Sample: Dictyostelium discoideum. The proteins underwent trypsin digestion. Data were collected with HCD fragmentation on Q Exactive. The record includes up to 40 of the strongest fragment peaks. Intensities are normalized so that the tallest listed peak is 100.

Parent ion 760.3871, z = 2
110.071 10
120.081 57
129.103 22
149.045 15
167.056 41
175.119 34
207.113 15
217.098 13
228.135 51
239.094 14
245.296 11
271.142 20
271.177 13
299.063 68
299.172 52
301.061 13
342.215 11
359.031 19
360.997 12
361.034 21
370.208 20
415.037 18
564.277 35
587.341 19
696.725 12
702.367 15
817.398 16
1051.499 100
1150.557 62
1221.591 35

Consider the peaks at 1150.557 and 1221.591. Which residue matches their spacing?
The step is 71.034; alanine (A) has residue mass 71.037 and matches it.

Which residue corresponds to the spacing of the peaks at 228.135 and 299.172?
A residue mass of 71.037, that of alanine (A), matches the observed gap of 71.037.

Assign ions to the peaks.
175.12 [y1], 587.34 [y4], 702.37 [y5], 817.40 [y6], 1051.50 [y8], 1150.56 [y9], 1221.59 [y10], 228.14 [b3], 299.17 [b4], 370.21 [b5], 271.18 [a4], 342.22 [a5], 110.07 [H immonium], 120.08 [F immonium]

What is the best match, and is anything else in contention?
GAVAAVSFDDFHKR
Posterior probability: 0.90

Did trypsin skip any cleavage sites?
Yes: after K13 (1 in all).

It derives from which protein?
Major vault protein alpha (mvpA, P34118), residues 565 to 578.

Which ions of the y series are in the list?
y1, y4, y5, y6, y8, y9 and y10.